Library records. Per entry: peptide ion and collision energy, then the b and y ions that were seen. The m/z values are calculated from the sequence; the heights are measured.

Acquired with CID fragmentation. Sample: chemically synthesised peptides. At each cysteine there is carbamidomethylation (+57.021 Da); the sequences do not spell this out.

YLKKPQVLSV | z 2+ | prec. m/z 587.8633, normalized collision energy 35
mz=205.118, height=18, ion=y2;
mz=277.155, height=48, ion=b2;
mz=315.702, height=1, ion=b5²⁺;
mz=318.202, height=8, ion=y3;
mz=379.732, height=1, ion=b6²⁺;
mz=385.742, height=1, ion=y7²⁺;
mz=405.250, height=7, ion=b3;
mz=417.271, height=2, ion=y4;
mz=429.266, height=6, ion=b7²⁺;
mz=449.790, height=63, ion=y8²⁺;
mz=485.808, height=100, ion=b8²⁺;
mz=506.332, height=33, ion=y9²⁺;
mz=529.324, height=72, ion=b9²⁺;
mz=533.345, height=20, ion=b4;
mz=545.329, height=2, ion=y5;
mz=630.397, height=3, ion=b5;
mz=642.382, height=46, ion=y6;
mz=758.456, height=15, ion=b6;
mz=770.477, height=63, ion=y7;
mz=857.524, height=45, ion=b7;
mz=898.572, height=96, ion=y8;
mz=970.608, height=45, ion=b8;
mz=1011.656, height=3, ion=y9;
mz=1057.641, height=2, ion=b9

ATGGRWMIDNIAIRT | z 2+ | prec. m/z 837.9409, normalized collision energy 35
mz=276.167, height=1, ion=y2;
mz=287.135, height=1, ion=b4;
mz=389.251, height=2, ion=y3;
mz=437.224, height=1, ion=b8²⁺;
mz=443.236, height=6, ion=b5;
mz=458.267, height=1, ion=y8²⁺;
mz=460.288, height=5, ion=y4;
mz=494.737, height=1, ion=b9²⁺;
mz=551.759, height=2, ion=b10²⁺;
mz=573.372, height=2, ion=y5;
mz=608.301, height=3, ion=b11²⁺;
mz=629.315, height=2, ion=b6;
mz=687.415, height=98, ion=y6;
mz=694.877, height=1, ion=y11²⁺;
mz=700.361, height=5, ion=b13²⁺;
mz=723.388, height=3, ion=y12²⁺;
mz=751.898, height=5, ion=y13²⁺;
mz=760.356, height=6, ion=b7;
mz=778.412, height=32, ion=b14²⁺;
mz=802.422, height=12, ion=y14²⁺;
mz=802.442, height=12, ion=y7;
mz=873.440, height=5, ion=b8;
mz=915.526, height=7, ion=y8;
mz=988.467, height=100, ion=b9;
mz=1046.566, height=9, ion=y9;
mz=1102.510, height=5, ion=b10;
mz=1215.594, height=6, ion=b11;
mz=1232.646, height=16, ion=y10;
mz=1286.631, height=8, ion=b12;
mz=1388.747, height=1, ion=y11;
mz=1399.715, height=4, ion=b13;
mz=1445.768, height=1, ion=y12

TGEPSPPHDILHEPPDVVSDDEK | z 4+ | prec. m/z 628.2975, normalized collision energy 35
mz=196.095, height=1, ion=y3²⁺;
mz=253.608, height=1, ion=y4²⁺;
mz=276.155, height=11, ion=y2;
mz=288.119, height=58, ion=b3;
mz=297.124, height=3, ion=y5²⁺;
mz=346.659, height=9, ion=y6²⁺;
mz=385.172, height=1, ion=b4;
mz=391.182, height=3, ion=y3;
mz=396.193, height=2, ion=y7²⁺;
mz=402.188, height=1, ion=b8²⁺;
mz=453.706, height=1, ion=y8²⁺;
mz=456.209, height=2, ion=y12³⁺;
mz=472.204, height=3, ion=b5;
mz=502.233, height=4, ion=y9²⁺;
mz=503.244, height=4, ion=b14³⁺;
mz=506.209, height=7, ion=y4;
mz=516.243, height=3, ion=b10²⁺;
mz=531.598, height=1, ion=y14³⁺;
mz=535.595, height=1, ion=b15³⁺;
mz=550.759, height=100, ion=y10²⁺;
mz=569.257, height=2, ion=b6;
mz=569.941, height=1, ion=y15³⁺;
mz=572.785, height=1, ion=b11²⁺;
mz=573.937, height=13, ion=b16³⁺;
mz=593.241, height=66, ion=y5;
mz=606.960, height=14, ion=b17³⁺;
mz=615.280, height=6, ion=y11²⁺;
mz=615.627, height=6, ion=y16³⁺;
mz=639.983, height=4, ion=b18³⁺;
mz=641.315, height=6, ion=b12²⁺;
mz=647.978, height=2, ion=y17³⁺;
mz=666.309, height=1, ion=b7;
mz=668.994, height=3, ion=b19³⁺;
mz=683.810, height=3, ion=y12²⁺;
mz=692.310, height=28, ion=y6;
mz=705.836, height=52, ion=b13²⁺;
mz=707.336, height=9, ion=b20³⁺;
mz=709.339, height=14, ion=y19³⁺;
mz=740.352, height=6, ion=y13²⁺;
mz=745.678, height=10, ion=b21³⁺;
mz=788.692, height=1, ion=b22³⁺;
mz=791.378, height=6, ion=y7;
mz=796.894, height=7, ion=y14²⁺;
mz=854.407, height=6, ion=y15²⁺;
mz=860.402, height=33, ion=b16²⁺;
mz=906.405, height=2, ion=y8;
mz=909.936, height=83, ion=b17²⁺;
mz=918.395, height=2, ion=b9;
mz=922.937, height=2, ion=y16²⁺;
mz=959.471, height=11, ion=b18²⁺;
mz=971.463, height=6, ion=y17²⁺;
mz=1003.458, height=5, ion=y9;
mz=1031.479, height=1, ion=b10;
mz=1060.500, height=1, ion=b20²⁺;
mz=1063.505, height=2, ion=y19²⁺;
mz=1100.511, height=14, ion=y10;
mz=1112.032, height=1, ion=y20²⁺;
mz=1118.014, height=1, ion=b21²⁺;
mz=1144.563, height=1, ion=b11;
mz=1229.553, height=1, ion=y11;
mz=1281.622, height=1, ion=b12;
mz=1366.612, height=1, ion=y12;
mz=1410.665, height=1, ion=b13

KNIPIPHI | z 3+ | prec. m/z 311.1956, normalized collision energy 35
mz=122.076, height=1, ion=b2²⁺;
mz=132.102, height=1, ion=y1;
mz=135.084, height=1, ion=y2²⁺;
mz=178.618, height=1, ion=b3²⁺;
mz=183.610, height=2, ion=y3²⁺;
mz=227.145, height=6, ion=b4²⁺;
mz=240.152, height=1, ion=y4²⁺;
mz=243.145, height=1, ion=b2;
mz=269.161, height=1, ion=y2;
mz=283.687, height=26, ion=b5²⁺;
mz=288.679, height=3, ion=y5²⁺;
mz=345.221, height=1, ion=y6²⁺;
mz=356.229, height=3, ion=b3;
mz=366.214, height=100, ion=y3;
mz=400.742, height=1, ion=b7²⁺;
mz=402.242, height=1, ion=y7²⁺;
mz=453.282, height=48, ion=b4;
mz=479.298, height=1, ion=y4;
mz=566.366, height=1, ion=b5;
mz=576.350, height=1, ion=y5

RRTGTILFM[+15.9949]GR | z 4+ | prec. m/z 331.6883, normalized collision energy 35
mz=105.075, height=1, ion=b2³⁺;
mz=138.757, height=1, ion=b3³⁺;
mz=157.108, height=1, ion=b2²⁺;
mz=175.119, height=2, ion=y1;
mz=190.092, height=3, ion=y3²⁺;
mz=191.447, height=1, ion=b5³⁺;
mz=207.632, height=1, ion=b3²⁺;
mz=229.142, height=1, ion=b6³⁺;
mz=232.140, height=17, ion=y2;
mz=236.143, height=1, ion=b4²⁺;
mz=263.626, height=12, ion=y4²⁺;
mz=266.836, height=2, ion=b7³⁺;
mz=286.667, height=1, ion=b5²⁺;
mz=313.210, height=1, ion=b2;
mz=315.859, height=32, ion=b8³⁺;
mz=320.168, height=2, ion=y5²⁺;
mz=343.209, height=32, ion=b6²⁺;
mz=364.871, height=34, ion=b9³⁺;
mz=376.710, height=1, ion=y6²⁺;
mz=379.176, height=29, ion=y3;
mz=383.878, height=1, ion=b10³⁺;
mz=399.751, height=100, ion=b7²⁺;
mz=414.257, height=1, ion=b3;
mz=455.744, height=2, ion=y8²⁺;
mz=471.279, height=1, ion=b4;
mz=473.285, height=21, ion=b8²⁺;
mz=506.268, height=1, ion=y9²⁺;
mz=526.244, height=12, ion=y4;
mz=546.803, height=1, ion=b9²⁺;
mz=572.326, height=1, ion=b5;
mz=584.319, height=1, ion=y10²⁺;
mz=639.328, height=1, ion=y5;
mz=685.410, height=1, ion=b6

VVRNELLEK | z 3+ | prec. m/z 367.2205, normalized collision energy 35
mz=138.581, height=1, ion=y2²⁺;
mz=147.113, height=5, ion=y1;
mz=178.126, height=1, ion=b3²⁺;
mz=195.123, height=2, ion=y3²⁺;
mz=199.144, height=7, ion=b2;
mz=251.665, height=4, ion=y4²⁺;
mz=276.155, height=5, ion=y2;
mz=299.669, height=12, ion=b5²⁺;
mz=316.187, height=1, ion=y5²⁺;
mz=356.211, height=16, ion=b6²⁺;
mz=373.208, height=1, ion=y6²⁺;
mz=389.239, height=52, ion=y3;
mz=412.753, height=2, ion=b7²⁺;
mz=451.259, height=100, ion=y7²⁺;
mz=469.288, height=3, ion=b4;
mz=477.274, height=3, ion=b8²⁺;
mz=500.793, height=74, ion=y8²⁺;
mz=502.324, height=13, ion=y4;
mz=598.331, height=10, ion=b5;
mz=631.366, height=1, ion=y5;
mz=711.415, height=3, ion=b6;
mz=745.409, height=1, ion=y6;
mz=824.499, height=1, ion=b7

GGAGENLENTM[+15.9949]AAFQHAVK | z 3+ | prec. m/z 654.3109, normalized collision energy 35
mz=186.087, height=1, ion=b3;
mz=243.109, height=3, ion=b4;
mz=246.181, height=1, ion=y2;
mz=317.218, height=1, ion=y3;
mz=365.206, height=2, ion=y6²⁺;
mz=372.151, height=6, ion=b5;
mz=400.724, height=2, ion=y7²⁺;
mz=436.243, height=3, ion=y8²⁺;
mz=454.277, height=4, ion=y4;
mz=486.194, height=2, ion=b6;
mz=509.761, height=2, ion=y9²⁺;
mz=560.284, height=6, ion=y10²⁺;
mz=582.336, height=16, ion=y5;
mz=599.278, height=8, ion=b7;
mz=617.306, height=33, ion=y11²⁺;
mz=681.827, height=39, ion=y12²⁺;
mz=728.321, height=2, ion=b8;
mz=729.404, height=11, ion=y6;
mz=738.369, height=30, ion=y13²⁺;
mz=795.391, height=100, ion=y14²⁺;
mz=800.441, height=4, ion=y7;
mz=842.364, height=3, ion=b9;
mz=858.376, height=2, ion=b17²⁺;
mz=859.912, height=33, ion=y15²⁺;
mz=871.478, height=9, ion=y8;
mz=888.423, height=77, ion=y16²⁺;
mz=907.910, height=5, ion=b18²⁺;
mz=923.941, height=7, ion=y17²⁺;
mz=943.412, height=2, ion=b10;
mz=952.452, height=2, ion=y18²⁺;
mz=1018.514, height=1, ion=y9;
mz=1090.447, height=1, ion=b11;
mz=1119.562, height=1, ion=y10;
mz=1161.484, height=2, ion=b12;
mz=1232.521, height=1, ion=b13;
mz=1233.604, height=1, ion=y11;
mz=1362.647, height=1, ion=y12

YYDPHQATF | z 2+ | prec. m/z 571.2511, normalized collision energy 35
mz=166.086, height=6, ion=y1;
mz=267.134, height=20, ion=y2;
mz=302.148, height=1, ion=y5²⁺;
mz=327.134, height=34, ion=b2;
mz=338.171, height=2, ion=y3;
mz=350.674, height=1, ion=y6²⁺;
mz=402.669, height=1, ion=b6²⁺;
mz=408.188, height=1, ion=y7²⁺;
mz=438.188, height=4, ion=b7²⁺;
mz=442.161, height=45, ion=b3;
mz=466.230, height=11, ion=y4;
mz=488.712, height=30, ion=b8²⁺;
mz=539.214, height=11, ion=b4;
mz=603.289, height=17, ion=y5;
mz=676.273, height=8, ion=b5;
mz=700.341, height=78, ion=y6;
mz=804.331, height=8, ion=b6;
mz=815.368, height=100, ion=y7;
mz=875.368, height=18, ion=b7;
mz=976.416, height=21, ion=b8;
mz=978.432, height=9, ion=y8

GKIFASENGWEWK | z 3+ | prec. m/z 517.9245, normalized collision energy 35
mz=147.113, height=5, ion=y1;
mz=150.108, height=1, ion=b3²⁺;
mz=167.100, height=2, ion=y2²⁺;
mz=186.124, height=34, ion=b2;
mz=223.642, height=4, ion=b4²⁺;
mz=231.621, height=3, ion=y3²⁺;
mz=259.160, height=6, ion=b5²⁺;
mz=299.208, height=20, ion=b3;
mz=302.676, height=16, ion=b6²⁺;
mz=324.661, height=36, ion=y4²⁺;
mz=333.192, height=94, ion=y2;
mz=353.171, height=41, ion=y5²⁺;
mz=367.198, height=43, ion=b7²⁺;
mz=410.193, height=55, ion=y6²⁺;
mz=424.219, height=53, ion=b8²⁺;
mz=446.276, height=88, ion=b4;
mz=452.730, height=41, ion=b9²⁺;
mz=462.235, height=100, ion=y3;
mz=474.714, height=56, ion=y7²⁺;
mz=517.313, height=4, ion=b5;
mz=518.230, height=3, ion=y8²⁺;
mz=545.769, height=43, ion=b10²⁺;
mz=553.749, height=31, ion=y9²⁺;
mz=604.345, height=33, ion=b6;
mz=610.291, height=36, ion=b11²⁺;
mz=627.283, height=30, ion=y10²⁺;
mz=648.314, height=71, ion=y4;
mz=683.825, height=33, ion=y11²⁺;
mz=703.330, height=58, ion=b12²⁺;
mz=705.336, height=85, ion=y5;
mz=733.388, height=45, ion=b7;
mz=747.872, height=6, ion=y12²⁺;
mz=819.378, height=80, ion=y6;
mz=847.431, height=9, ion=b8;
mz=904.452, height=6, ion=b9;
mz=948.421, height=5, ion=y7;
mz=1035.453, height=2, ion=y8;
mz=1090.532, height=2, ion=b10;
mz=1106.490, height=1, ion=y9;
mz=1219.574, height=1, ion=b11

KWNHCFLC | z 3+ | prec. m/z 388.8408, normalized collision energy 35
mz=158.094, height=1, ion=b2²⁺;
mz=179.048, height=48, ion=y1;
mz=215.116, height=1, ion=b3²⁺;
mz=283.645, height=1, ion=b4²⁺;
mz=292.133, height=4, ion=y2;
mz=315.182, height=1, ion=b2;
mz=363.661, height=1, ion=b5²⁺;
mz=368.649, height=1, ion=y5²⁺;
mz=429.224, height=1, ion=b3;
mz=437.195, height=17, ion=b6²⁺;
mz=439.201, height=1, ion=y3;
mz=493.737, height=100, ion=b7²⁺;
mz=566.283, height=1, ion=b4;
mz=599.232, height=1, ion=y4;
mz=726.314, height=1, ion=b5;
mz=850.333, height=1, ion=y6;
mz=873.382, height=1, ion=b6

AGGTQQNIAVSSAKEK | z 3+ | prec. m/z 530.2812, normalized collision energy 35
mz=147.113, height=1, ion=y1;
mz=186.087, height=2, ion=b3;
mz=238.147, height=1, ion=y4²⁺;
mz=276.155, height=2, ion=y2;
mz=281.663, height=1, ion=y5²⁺;
mz=287.135, height=9, ion=b4;
mz=325.179, height=5, ion=y6²⁺;
mz=374.714, height=8, ion=y7²⁺;
mz=404.250, height=4, ion=y3;
mz=410.232, height=9, ion=y8²⁺;
mz=415.194, height=5, ion=b5;
mz=466.774, height=4, ion=y9²⁺;
mz=543.252, height=2, ion=b6;
mz=562.320, height=7, ion=y5;
mz=587.825, height=60, ion=y11²⁺;
mz=649.352, height=23, ion=y6;
mz=651.854, height=100, ion=y12²⁺;
mz=657.295, height=5, ion=b7;
mz=657.344, height=5, ion=b14²⁺;
mz=702.378, height=29, ion=y13²⁺;
mz=721.865, height=21, ion=b15²⁺;
mz=730.889, height=84, ion=y14²⁺;
mz=748.420, height=17, ion=y7;
mz=759.400, height=44, ion=y15²⁺;
mz=770.379, height=4, ion=b8;
mz=819.457, height=11, ion=y8;
mz=841.416, height=6, ion=b9;
mz=932.541, height=1, ion=y9;
mz=940.485, height=1, ion=b10;
mz=1027.517, height=1, ion=b11;
mz=1046.584, height=1, ion=y10;
mz=1114.549, height=1, ion=b12;
mz=1185.586, height=1, ion=b13

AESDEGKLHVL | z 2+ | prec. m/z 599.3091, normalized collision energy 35
mz=201.087, height=12, ion=b2;
mz=231.170, height=8, ion=y2;
mz=288.119, height=2, ion=b3;
mz=305.208, height=1, ion=y5²⁺;
mz=359.156, height=1, ion=b7²⁺;
mz=368.229, height=6, ion=y3;
mz=398.240, height=2, ion=y7²⁺;
mz=403.146, height=6, ion=b4;
mz=415.698, height=1, ion=b8²⁺;
mz=455.753, height=2, ion=y8²⁺;
mz=481.313, height=9, ion=y4;
mz=484.228, height=87, ion=b9²⁺;
mz=499.269, height=67, ion=y9²⁺;
mz=532.189, height=6, ion=b5;
mz=533.762, height=100, ion=b10²⁺;
mz=563.791, height=9, ion=y10²⁺;
mz=589.210, height=1, ion=b6;
mz=609.408, height=2, ion=y5;
mz=666.430, height=18, ion=y6;
mz=717.305, height=4, ion=b7;
mz=795.472, height=10, ion=y7;
mz=830.389, height=10, ion=b8;
mz=910.499, height=8, ion=y8;
mz=967.448, height=26, ion=b9;
mz=997.531, height=21, ion=y9;
mz=1066.516, height=1, ion=b10

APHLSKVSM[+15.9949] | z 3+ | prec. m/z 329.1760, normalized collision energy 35
mz=153.582, height=1, ion=b3²⁺;
mz=166.053, height=2, ion=y1;
mz=169.097, height=1, ion=b2;
mz=210.124, height=1, ion=b4²⁺;
mz=253.085, height=3, ion=y2;
mz=284.144, height=1, ion=y5²⁺;
mz=306.156, height=6, ion=b3;
mz=317.687, height=2, ion=b6²⁺;
mz=340.686, height=3, ion=y6²⁺;
mz=352.154, height=1, ion=y3;
mz=367.221, height=2, ion=b7²⁺;
mz=409.215, height=7, ion=y7²⁺;
mz=410.737, height=3, ion=b8²⁺;
mz=419.240, height=1, ion=b4;
mz=457.742, height=100, ion=y8²⁺;
mz=480.249, height=2, ion=y4;
mz=506.272, height=1, ion=b5;
mz=567.281, height=3, ion=y5;
mz=634.367, height=1, ion=b6;
mz=680.365, height=1, ion=y6